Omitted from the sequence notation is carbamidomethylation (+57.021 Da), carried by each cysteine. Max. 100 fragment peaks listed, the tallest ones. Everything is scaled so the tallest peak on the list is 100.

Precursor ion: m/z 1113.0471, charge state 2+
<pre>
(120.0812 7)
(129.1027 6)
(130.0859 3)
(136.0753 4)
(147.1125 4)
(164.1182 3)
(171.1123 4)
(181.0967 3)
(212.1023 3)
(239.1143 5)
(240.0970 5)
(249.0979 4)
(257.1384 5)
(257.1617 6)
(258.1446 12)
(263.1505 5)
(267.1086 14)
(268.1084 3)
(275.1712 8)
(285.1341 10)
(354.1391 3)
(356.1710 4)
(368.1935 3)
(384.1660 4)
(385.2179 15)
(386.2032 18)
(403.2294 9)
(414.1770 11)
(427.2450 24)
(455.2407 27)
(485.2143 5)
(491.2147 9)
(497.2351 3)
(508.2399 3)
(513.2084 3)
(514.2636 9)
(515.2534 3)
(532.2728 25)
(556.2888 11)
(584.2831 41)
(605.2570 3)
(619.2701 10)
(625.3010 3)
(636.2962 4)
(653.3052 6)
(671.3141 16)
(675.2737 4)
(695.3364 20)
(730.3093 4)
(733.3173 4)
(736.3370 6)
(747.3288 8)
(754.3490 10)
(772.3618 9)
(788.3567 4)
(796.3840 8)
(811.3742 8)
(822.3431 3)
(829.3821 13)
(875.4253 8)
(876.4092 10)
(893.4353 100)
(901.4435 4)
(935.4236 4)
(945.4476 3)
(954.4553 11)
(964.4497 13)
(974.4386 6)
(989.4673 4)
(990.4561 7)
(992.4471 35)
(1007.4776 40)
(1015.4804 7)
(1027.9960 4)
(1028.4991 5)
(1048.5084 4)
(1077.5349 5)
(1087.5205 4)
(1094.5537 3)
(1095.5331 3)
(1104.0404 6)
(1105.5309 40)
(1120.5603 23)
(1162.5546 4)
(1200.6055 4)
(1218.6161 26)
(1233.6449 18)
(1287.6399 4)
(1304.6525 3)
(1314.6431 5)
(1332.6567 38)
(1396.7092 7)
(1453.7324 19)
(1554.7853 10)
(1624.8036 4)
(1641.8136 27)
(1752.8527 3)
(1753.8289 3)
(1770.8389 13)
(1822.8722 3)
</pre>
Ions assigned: 893.4353: y7+ | 584.2831: b5+ | 1007.4776: y8+ | 1105.5309: b10+ | 1332.6567: b12+ | 992.4471: b9+ | 455.2407: b4+ | 1641.8136: y14+ | 1218.6161: b11+ | 532.2728: y4+ | 427.2450: a4+ | 1120.5603: y9+ | 695.3364: y5+ | 1453.7324: y12+ | 386.2032: y3-NH3+ | 1233.6449: y10+ | 671.3141: b6+ | 385.2179: y3-H2O+ | 267.1086: int(HE) | 829.3821: b8+ | 964.4497: a9+ | 1770.8389: y15+ | 258.1446: y2-NH3+ | 954.4553: y16++ | 414.1770: int(FHE) | 556.2888: a5+ | 285.1341: int(FH) | 876.4092: y7-NH3+ | 619.2701: int(PTYEQ) | 754.3490: b7-H2O+ | 1554.7853: y13+ | 403.2294: y3+ | 491.2147: int(PTYE) | 772.3618: b7+ | 514.2636: y4-H2O+ | 811.3742: b8-H2O+ | 275.1712: y2+ | 796.3840: y6+ | 875.4253: y7-H2O+ | 747.3288: int(PTYEQQ) | 990.4561: y8-NH3+ | 1396.7092: y11+ | 120.0812: Imm-F | 1104.0404: prec-H2O++ | 653.3052: b6-H2O+ | 129.1027: y1-H2O+ | 974.4386: b9-H2O+ | 257.1617: y2-H2O+ | 239.1143: int(HE-CO) | 485.2143: int(AFHE) | 257.1384: int(FH-CO) | 1028.4991: y17++ 13C | 1077.5349: a10+ | 1314.6431: b12-H2O+ | 1087.5205: b10-H2O+ | 147.1125: y1+ | 356.1710: int(AFH) | 171.1123: b2+ | 249.0979: int(HE-H2O) | 136.0753: Imm-Y | 989.4673: y8-H2O+ | 1200.6055: b11-H2O+ | 1027.9960: y17++ | 1822.8722: b16+ | 1752.8527: y15-H2O+ | 212.1023: int(NP) | 354.1391: int(HES) | 130.0859: y1-NH3+ | 945.4476: y16-H2O++ | 1753.8289: y15-NH3+
ID: VAFHESTGYLLNPTYEQQK
Conf.: near certain, 99%
Modified residues: none
Formula: C101H149N25O32
Calculated monoisotopic mass: 2224.0800 Da
Error: -0.2 ppm
Measured neutral mass: 2224.080 Da
Order not shown by the fragments: V1-A2

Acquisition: Cleavage enzyme: trypsin. Spectra from Q Exactive Plus, fragmentation method HCD.